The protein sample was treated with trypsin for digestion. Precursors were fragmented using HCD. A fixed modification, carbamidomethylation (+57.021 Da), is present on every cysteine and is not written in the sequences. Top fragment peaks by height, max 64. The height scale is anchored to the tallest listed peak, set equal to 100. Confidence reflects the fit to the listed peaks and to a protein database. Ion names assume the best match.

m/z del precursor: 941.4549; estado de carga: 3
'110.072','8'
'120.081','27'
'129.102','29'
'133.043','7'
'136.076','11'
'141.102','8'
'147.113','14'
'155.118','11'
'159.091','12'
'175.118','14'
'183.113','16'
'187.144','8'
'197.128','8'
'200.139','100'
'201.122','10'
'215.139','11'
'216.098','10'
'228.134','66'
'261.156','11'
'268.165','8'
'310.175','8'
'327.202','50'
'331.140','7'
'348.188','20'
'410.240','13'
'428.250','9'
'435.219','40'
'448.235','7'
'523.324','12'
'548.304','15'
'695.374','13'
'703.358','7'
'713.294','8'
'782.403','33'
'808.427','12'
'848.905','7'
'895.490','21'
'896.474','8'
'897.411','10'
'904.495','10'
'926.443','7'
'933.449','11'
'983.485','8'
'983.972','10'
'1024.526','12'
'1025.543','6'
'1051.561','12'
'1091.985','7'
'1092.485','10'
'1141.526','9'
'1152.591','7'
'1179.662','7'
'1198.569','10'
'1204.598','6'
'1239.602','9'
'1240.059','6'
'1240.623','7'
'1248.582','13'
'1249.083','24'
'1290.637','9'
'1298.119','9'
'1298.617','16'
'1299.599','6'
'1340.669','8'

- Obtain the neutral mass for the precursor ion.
  That works out to 2821.343 Da: (m/z − 1.00728) × 3.

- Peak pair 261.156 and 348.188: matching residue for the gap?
  Subtraction gives 87.032, which matches the residue mass of serine (S) (87.032).

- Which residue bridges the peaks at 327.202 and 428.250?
  Taking the difference yields 101.048, in agreement with threonine (T), residue mass 101.048.

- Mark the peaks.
  110.07 = immonium H; 120.08 = immonium F; 129.10 = y1-H2O; 133.04 = immonium C(cam); 147.11 = y1; 183.11 = internal VT-H2O; 187.14 = internal TL-CO; 197.13 = internal TL-H2O; 200.14 = a2; 201.12 = internal VT; 215.14 = internal TL; 216.10 = internal SQ; 228.13 = b2; 261.16 = y2; 310.18 = b3-NH3; 327.20 = b3; 348.19 = y3; 410.24 = b4-H2O; 428.25 = b4; 435.22 = y4; 523.32 = b5-H2O; 548.30 = y5; 695.37 = y6; 782.40 = y7; 848.91 = y15-H2O^2; 895.49 = y8; 1024.53 = y9; 1091.99 = y19^2; 1092.49 = y19^2 isotope; 1141.53 = y20^2; 1152.59 = y10; 1240.06 = y22-NH3^2; 1248.58 = y22^2; 1249.08 = y22^2 isotope; 1298.12 = y23^2; 1298.62 = y23^2 isotope; 1340.67 = y12

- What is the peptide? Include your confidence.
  {"NLVTLVSEDHCVDTSQEISFLSSNK": "confident, 99%"}

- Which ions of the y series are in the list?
  y1, y2, y3, y4, y5, y6, y7, y8, y9, y10, y12, y19, y20, y22 and y23.

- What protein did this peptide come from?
  Spermatogenesis-associated protein 31D1 (SPATA31D1, Q6ZQQ2), residues 875 to 899.